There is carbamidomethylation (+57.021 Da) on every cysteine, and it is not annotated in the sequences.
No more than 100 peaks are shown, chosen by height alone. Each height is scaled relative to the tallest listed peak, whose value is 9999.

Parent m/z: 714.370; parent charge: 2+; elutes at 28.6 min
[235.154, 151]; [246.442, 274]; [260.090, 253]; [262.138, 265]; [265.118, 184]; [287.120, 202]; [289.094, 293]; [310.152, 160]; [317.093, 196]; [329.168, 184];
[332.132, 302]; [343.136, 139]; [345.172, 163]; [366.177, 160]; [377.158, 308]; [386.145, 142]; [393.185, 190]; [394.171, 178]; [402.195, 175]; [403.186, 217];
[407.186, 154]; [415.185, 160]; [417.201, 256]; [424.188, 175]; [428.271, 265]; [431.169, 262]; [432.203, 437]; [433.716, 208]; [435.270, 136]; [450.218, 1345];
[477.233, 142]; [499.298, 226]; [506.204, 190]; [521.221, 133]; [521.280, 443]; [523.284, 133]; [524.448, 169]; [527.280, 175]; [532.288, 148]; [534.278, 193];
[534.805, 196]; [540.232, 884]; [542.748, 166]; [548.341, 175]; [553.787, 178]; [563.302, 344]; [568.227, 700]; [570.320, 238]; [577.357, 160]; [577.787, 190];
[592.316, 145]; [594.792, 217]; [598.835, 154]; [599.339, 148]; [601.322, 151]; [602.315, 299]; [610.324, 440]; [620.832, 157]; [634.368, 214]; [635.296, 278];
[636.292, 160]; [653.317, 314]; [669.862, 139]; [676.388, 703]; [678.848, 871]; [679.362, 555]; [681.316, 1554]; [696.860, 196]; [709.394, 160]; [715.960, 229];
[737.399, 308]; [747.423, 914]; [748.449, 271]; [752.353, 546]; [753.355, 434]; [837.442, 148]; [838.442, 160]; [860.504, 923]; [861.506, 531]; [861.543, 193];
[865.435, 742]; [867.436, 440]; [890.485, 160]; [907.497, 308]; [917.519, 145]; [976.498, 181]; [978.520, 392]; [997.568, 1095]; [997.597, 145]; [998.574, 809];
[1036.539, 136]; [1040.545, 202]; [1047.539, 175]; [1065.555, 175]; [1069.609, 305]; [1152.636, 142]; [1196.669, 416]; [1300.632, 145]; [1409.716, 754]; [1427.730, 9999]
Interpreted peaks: 262.138 [y2 +DK], 450.218 [y4 +ST], 563.302 [y5 +I], 676.388 [y6 +L], 747.423 [y7 +A], 860.504 [y8 +L], 997.568 [y9 +H], 534.805 [y10^2+ +A], 570.320 [y11^2+ +A], 1196.669 [y12 +G], 598.835 [y12^2+], 678.848 [y13^2+ +C], 289.094 [b3 +ACG], 431.169 [b5 +AA], 568.227 [b6 +H], 681.316 [b7 +L], 752.353 [b8 +A], 865.435 [b9 +L], 978.520 [b10 +I], 1065.555 [b11 +S], 345.172 [y3-H2O], 432.203 [y4-H2O], 1047.539 [b11-H2O], 540.232 [a6], 653.317 [a7], 837.442 [a9], 1427.730 [parent], 435.270 [internal HLAL], 599.339 [y12^2+ 13C], 753.355 [b8 13C], 861.506 [y8 13C], 998.574 [y9 13C]
Peptide call: ACGAAHLALISTDK [high, 99%]
Chemical formula: C60H102N18O20S
Matched intensity: 64%
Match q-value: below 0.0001
From protein: UDP-N-acetylglucosamine 4,6-dehydratase/UDP-D-quinovosamine 4-dehydrogenase (CCNA_03316, A0A0H3CEK5)
Observed mass: 1426.725 Da
Stretches of unproven order: D13-K14

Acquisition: Species of origin: Caulobacter vibrioides NA1000. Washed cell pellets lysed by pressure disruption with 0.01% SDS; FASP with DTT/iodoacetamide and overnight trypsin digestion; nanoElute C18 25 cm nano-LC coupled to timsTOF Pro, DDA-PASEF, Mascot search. Sample conditions: strain: NA1000; material: whole cells. Digestion was done with trypsin. What were the spectra measured on? timsTOF Pro.